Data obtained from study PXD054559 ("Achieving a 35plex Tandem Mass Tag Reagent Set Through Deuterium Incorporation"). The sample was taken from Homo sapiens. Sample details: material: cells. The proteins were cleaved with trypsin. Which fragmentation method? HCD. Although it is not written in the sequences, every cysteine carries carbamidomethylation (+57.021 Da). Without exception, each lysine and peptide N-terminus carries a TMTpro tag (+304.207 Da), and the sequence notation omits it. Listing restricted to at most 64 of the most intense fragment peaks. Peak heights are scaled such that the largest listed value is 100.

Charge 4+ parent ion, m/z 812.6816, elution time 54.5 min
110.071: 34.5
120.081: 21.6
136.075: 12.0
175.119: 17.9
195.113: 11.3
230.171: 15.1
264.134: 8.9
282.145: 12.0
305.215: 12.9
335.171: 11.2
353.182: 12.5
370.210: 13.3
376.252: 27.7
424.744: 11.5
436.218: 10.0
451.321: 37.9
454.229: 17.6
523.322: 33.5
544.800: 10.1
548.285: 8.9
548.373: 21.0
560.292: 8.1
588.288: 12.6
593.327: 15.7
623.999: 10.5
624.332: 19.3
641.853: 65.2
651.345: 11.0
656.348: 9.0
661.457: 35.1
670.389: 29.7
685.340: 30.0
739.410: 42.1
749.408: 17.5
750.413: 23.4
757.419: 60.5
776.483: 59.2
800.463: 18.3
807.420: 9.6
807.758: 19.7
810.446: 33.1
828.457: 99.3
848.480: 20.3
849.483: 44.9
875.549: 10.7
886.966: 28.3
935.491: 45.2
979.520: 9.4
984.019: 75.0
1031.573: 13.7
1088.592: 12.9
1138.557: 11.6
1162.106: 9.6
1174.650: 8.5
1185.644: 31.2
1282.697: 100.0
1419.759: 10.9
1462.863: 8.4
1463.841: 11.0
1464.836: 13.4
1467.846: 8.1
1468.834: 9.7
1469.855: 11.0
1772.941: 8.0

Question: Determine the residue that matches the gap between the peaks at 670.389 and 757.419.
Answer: The gap equals 87.030 and corresponds to serine (S), which has a residue mass of 87.032.

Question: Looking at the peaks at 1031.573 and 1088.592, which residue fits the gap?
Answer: Gap 57.019: glycine (G), residue mass 57.021.

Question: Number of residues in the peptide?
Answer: Residues: 28.

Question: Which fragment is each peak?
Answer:
175.12 y1
1031.57 y9
1088.59 y10
544.80 y10^2+
1185.64 y11
593.33 y11^2+
1282.70 y12
641.85 y12^2+
1419.76 y13
1772.94 y16
886.97 y16^2+
935.49 y17^2+
624.00 y17^3+
984.02 y18^2+
656.35 y18^3+
1162.11 y22^2+
807.42 y23^3+
376.25 b1
523.32 b2
670.39 b3
757.42 b4
828.46 b5
739.41 b4-H2O
810.45 b5-H2O
800.46 a5
195.11 internal-PP
264.13 internal-PPS-H2O
282.15 internal-PPS
353.18 internal-SAPP
454.23 internal-PPSAT
548.29 internal-PPPQQ
588.29 internal-PPQQH
685.34 internal-PPPQQH
110.07 imm H
120.08 imm F
305.22 cleaved tag
624.33 y17^3+ M+1
807.76 y23^3+ M+1

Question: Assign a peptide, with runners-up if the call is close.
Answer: AFFSAPPSATPPPQQHPPGPGPHLQNLR
Confidence: 0.99

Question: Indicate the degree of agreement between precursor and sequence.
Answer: Calculated m/z 812.6826 implies an error of -1.2 ppm.

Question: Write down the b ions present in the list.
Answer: b1, b2, b3, b4 and b5.

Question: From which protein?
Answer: Protein PAT1 homolog 1 (PATL1, Q86TB9), residues 317 to 344.